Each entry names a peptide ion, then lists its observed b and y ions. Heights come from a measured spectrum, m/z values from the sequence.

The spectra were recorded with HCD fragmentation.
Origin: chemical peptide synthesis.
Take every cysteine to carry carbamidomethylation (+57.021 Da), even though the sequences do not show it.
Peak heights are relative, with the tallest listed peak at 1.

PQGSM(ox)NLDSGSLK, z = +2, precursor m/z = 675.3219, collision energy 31
Masse 147.113, Int. 0.416 "y1"
Masse 226.119, Int. 1.000 "b2"
Masse 260.197, Int. 0.173 "y2"
Masse 283.140, Int. 0.219 "b3"
Masse 347.229, Int. 0.074 "y3"
Masse 370.172, Int. 0.115 "b4"
Masse 404.250, Int. 0.114 "y4"
Masse 490.740, Int. 0.029 "y9++"
Masse 491.282, Int. 0.565 "y5"
Masse 606.309, Int. 0.293 "y6"
Masse 626.796, Int. 0.153 "y12++"
Masse 719.393, Int. 0.139 "y7"
Masse 744.334, Int. 0.058 "b7"
Masse 833.436, Int. 0.164 "y8"
Masse 859.361, Int. 0.163 "b8"
Masse 980.472, Int. 0.086 "y9"
Masse 1067.504, Int. 0.102 "y10"
Masse 1090.447, Int. 0.062 "b11"
Masse 1124.525, Int. 0.598 "y11"
Masse 1252.584, Int. 0.062 "y12"

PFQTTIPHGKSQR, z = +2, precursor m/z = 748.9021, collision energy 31
Masse 175.119, Int. 0.068 "y1"
Masse 245.128, Int. 0.079 "b2"
Masse 373.187, Int. 0.197 "b3"
Masse 390.210, Int. 0.017 "y3"
Masse 405.222, Int. 0.039 "y7++"
Masse 474.235, Int. 0.063 "b4"
Masse 562.812, Int. 0.016 "y10++"
Masse 575.282, Int. 0.056 "b5"
Masse 626.841, Int. 0.107 "y11++"
Masse 688.366, Int. 0.047 "b6"
Masse 700.376, Int. 0.092 "y12++"
Masse 712.385, Int. 0.022 "y6"
Masse 809.438, Int. 1.000 "y7"
Masse 922.522, Int. 0.135 "y8"
Masse 1023.569, Int. 0.115 "y9"
Masse 1124.617, Int. 0.148 "y10"
Masse 1252.676, Int. 0.076 "y11"

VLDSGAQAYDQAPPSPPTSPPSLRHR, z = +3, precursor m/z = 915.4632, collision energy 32
Masse 175.119, Int. 0.420 "y1"
Masse 213.160, Int. 0.306 "b2"
Masse 312.178, Int. 0.082 "y2"
Masse 328.187, Int. 0.182 "b3"
Masse 431.754, Int. 0.221 "y7++"
Masse 543.277, Int. 0.063 "b6"
Masse 574.320, Int. 0.090 "y10++"
Masse 622.847, Int. 0.531 "y11++"
Masse 666.363, Int. 0.064 "y12++"
Masse 671.336, Int. 0.073 "b7"
Masse 714.889, Int. 0.130 "y13++"
Masse 742.373, Int. 0.097 "b8"
Masse 763.415, Int. 1.000 "y14++"
Masse 798.934, Int. 0.196 "y15++"
Masse 862.501, Int. 0.088 "y7"
Masse 862.963, Int. 0.541 "y16++"
Masse 920.477, Int. 0.199 "y17++"
Masse 1002.008, Int. 0.298 "y18++"
Masse 1037.527, Int. 0.371 "y19++"
Masse 1101.556, Int. 0.182 "y20++"
Masse 1137.075, Int. 0.089 "y21++"
Masse 1165.585, Int. 0.124 "y22++"
Masse 1209.101, Int. 0.199 "y23++"
Masse 1266.615, Int. 0.416 "y24++"

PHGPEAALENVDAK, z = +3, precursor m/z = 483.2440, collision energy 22
Masse 147.113, Int. 0.026 "y1"
Masse 218.150, Int. 0.124 "y2"
Masse 235.119, Int. 0.030 "b2"
Masse 259.622, Int. 0.030 "b5++"
Masse 273.648, Int. 0.007 "y5++"
Masse 292.140, Int. 0.009 "b3"
Masse 295.140, Int. 0.116 "b6++"
Masse 330.659, Int. 0.370 "b7++"
Masse 333.177, Int. 0.104 "y3"
Masse 338.169, Int. 0.027 "y6++"
Masse 387.201, Int. 0.137 "b8++"
Masse 394.711, Int. 0.243 "y7++"
Masse 430.230, Int. 0.050 "y8++"
Masse 432.245, Int. 0.077 "y4"
Masse 451.722, Int. 0.099 "b9++"
Masse 465.748, Int. 0.010 "y9++"
Masse 508.743, Int. 0.055 "b10++"
Masse 518.236, Int. 0.082 "b5"
Masse 546.288, Int. 0.392 "y5"
Masse 589.273, Int. 0.411 "b6"
Masse 615.791, Int. 0.041 "b12++"
Masse 660.310, Int. 1.000 "b7"
Masse 675.331, Int. 0.879 "y6"
Masse 773.394, Int. 0.163 "b8"
Masse 788.415, Int. 0.414 "y7"
Masse 859.452, Int. 0.067 "y8"
Masse 902.437, Int. 0.030 "b9"
Masse 930.489, Int. 0.009 "y9"
Masse 1016.480, Int. 0.011 "b10"

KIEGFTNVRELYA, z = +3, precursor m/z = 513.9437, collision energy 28
Masse 242.186, Int. 0.031 "b2"
Masse 253.118, Int. 0.198 "y2"
Masse 371.229, Int. 0.025 "b3"
Masse 428.250, Int. 0.011 "b4"
Masse 523.293, Int. 0.027 "b9++"
Masse 575.319, Int. 0.053 "b5"
Masse 587.814, Int. 0.265 "b10++"
Masse 644.356, Int. 1.000 "b11++"
Masse 651.346, Int. 0.075 "y5"
Masse 676.366, Int. 0.029 "b6"
Masse 725.888, Int. 0.477 "b12++"
Masse 750.414, Int. 0.031 "y6"
Masse 790.409, Int. 0.028 "b7"
Masse 864.457, Int. 0.029 "y7"

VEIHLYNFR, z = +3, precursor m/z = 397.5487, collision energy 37
Masse 175.119, Int. 0.404 "y1"
Masse 229.118, Int. 0.080 "b2"
Masse 240.134, Int. 0.007 "b4++"
Masse 322.187, Int. 0.172 "y2"
Masse 342.202, Int. 0.004 "b3"
Masse 425.222, Int. 0.378 "y6++"
Masse 436.230, Int. 0.257 "y3"
Masse 479.261, Int. 0.025 "b4"
Masse 481.764, Int. 0.004 "y7++"
Masse 592.345, Int. 0.003 "b5"
Masse 599.294, Int. 0.970 "y4"
Masse 712.378, Int. 1.000 "y5"
Masse 849.437, Int. 0.196 "y6"
Masse 962.521, Int. 0.004 "y7"

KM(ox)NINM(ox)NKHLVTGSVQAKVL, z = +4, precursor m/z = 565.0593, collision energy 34
Masse 132.102, Int. 1.000 "y1"
Masse 231.170, Int. 0.300 "y2"
Masse 276.138, Int. 0.090 "b2"
Masse 279.684, Int. 0.086 "y5++"
Masse 309.157, Int. 0.087 "b5++"
Masse 329.218, Int. 0.102 "y6++"
Masse 359.265, Int. 0.379 "y3"
Masse 381.851, Int. 0.088 "b9+++"
Masse 390.181, Int. 0.070 "b3"
Masse 417.919, Int. 0.065 "y12+++"
Masse 419.546, Int. 0.105 "b10+++"
Masse 430.302, Int. 0.524 "y4"
Masse 503.265, Int. 0.211 "b4"
Masse 505.259, Int. 0.090 "b13+++"
Masse 534.269, Int. 0.225 "b14+++"
Masse 558.361, Int. 0.468 "y5"
Masse 572.273, Int. 0.426 "b9++"
Masse 609.978, Int. 0.078 "b16+++"
Masse 617.308, Int. 0.117 "b5"
Masse 628.816, Int. 0.568 "b10++"
Masse 657.429, Int. 0.066 "y6"
Masse 678.350, Int. 0.257 "b11++"
Masse 709.378, Int. 0.092 "b19+++"
Masse 728.874, Int. 0.082 "b12++"
Masse 757.384, Int. 0.135 "b13++"
Masse 800.900, Int. 0.286 "b14++"
Masse 850.435, Int. 0.188 "b15++"
Masse 902.531, Int. 0.131 "y9"

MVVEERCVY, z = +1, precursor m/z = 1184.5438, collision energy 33
Masse 231.116, Int. 0.236 "b2"
Masse 330.185, Int. 0.140 "b3"
Masse 441.180, Int. 0.050 "y3"
Masse 459.227, Int. 0.123 "b4"
Masse 588.270, Int. 0.113 "b5"
Masse 597.281, Int. 0.455 "y4"
Masse 726.324, Int. 1.000 "y5"
Masse 744.371, Int. 0.518 "b6"
Masse 855.367, Int. 0.084 "y6"
Masse 904.402, Int. 0.168 "b7"
Masse 1003.470, Int. 0.222 "b8"

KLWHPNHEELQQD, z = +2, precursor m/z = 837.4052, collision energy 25
Masse 242.186, Int. 0.015 "b2"
Masse 262.103, Int. 0.297 "y2"
Masse 390.162, Int. 0.130 "y3"
Masse 428.266, Int. 0.126 "b3"
Masse 503.246, Int. 0.060 "y4"
Masse 521.765, Int. 0.017 "b8++"
Masse 565.325, Int. 0.528 "b4"
Masse 586.286, Int. 0.111 "b9++"
Masse 632.289, Int. 0.038 "y5"
Masse 642.828, Int. 0.172 "b10++"
Masse 706.857, Int. 0.846 "b11++"
Masse 716.816, Int. 0.096 "y11++"
Masse 761.331, Int. 0.028 "y6"
Masse 770.886, Int. 1.000 "b12++"
Masse 773.358, Int. 0.104 "y12++"
Masse 776.420, Int. 0.047 "b6"
Masse 898.390, Int. 0.061 "y7"
Masse 913.479, Int. 0.070 "b7"
Masse 1042.522, Int. 0.090 "b8"
Masse 1109.486, Int. 0.313 "y9"
Masse 1171.564, Int. 0.105 "b9"
Masse 1246.545, Int. 0.077 "y10"
Masse 1284.648, Int. 0.182 "b10"
Masse 1412.707, Int. 0.108 "b11"
Masse 1432.624, Int. 0.014 "y11"

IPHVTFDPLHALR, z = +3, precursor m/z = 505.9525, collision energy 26
Masse 175.119, Int. 0.026 "y1"
Masse 211.144, Int. 0.097 "b2"
Masse 248.653, Int. 0.302 "y4++"
Masse 288.203, Int. 0.030 "y2"
Masse 305.195, Int. 0.025 "y5++"
Masse 348.197, Int. 0.097 "b6++"
Masse 348.203, Int. 0.097 "b3"
Masse 353.722, Int. 1.000 "y6++"
Masse 359.240, Int. 0.164 "y3"
Masse 405.711, Int. 0.032 "b7++"
Masse 411.235, Int. 0.041 "y7++"
Masse 447.271, Int. 0.048 "b4"
Masse 454.237, Int. 0.049 "b8++"
Masse 484.769, Int. 0.054 "y8++"
Masse 496.299, Int. 0.401 "y4"
Masse 510.779, Int. 0.005 "b9++"
Masse 535.293, Int. 0.248 "y9++"
Masse 548.319, Int. 0.017 "b5"
Masse 579.309, Int. 0.025 "b10++"
Masse 584.827, Int. 0.242 "y10++"
Masse 609.383, Int. 0.049 "y5"
Masse 614.827, Int. 0.014 "b11++"
Masse 653.357, Int. 0.294 "y11++"
Masse 671.369, Int. 0.004 "b12++"
Masse 695.388, Int. 0.009 "b6"
Masse 701.883, Int. 0.086 "y12++"
Masse 706.436, Int. 0.103 "y6"
Masse 810.414, Int. 0.226 "b7"
Masse 821.463, Int. 0.023 "y7"
Masse 907.467, Int. 0.028 "b8"
Masse 968.531, Int. 0.018 "y8"
Masse 1020.551, Int. 0.036 "b9"
Masse 1069.579, Int. 0.047 "y9"
Masse 1168.647, Int. 0.007 "y10"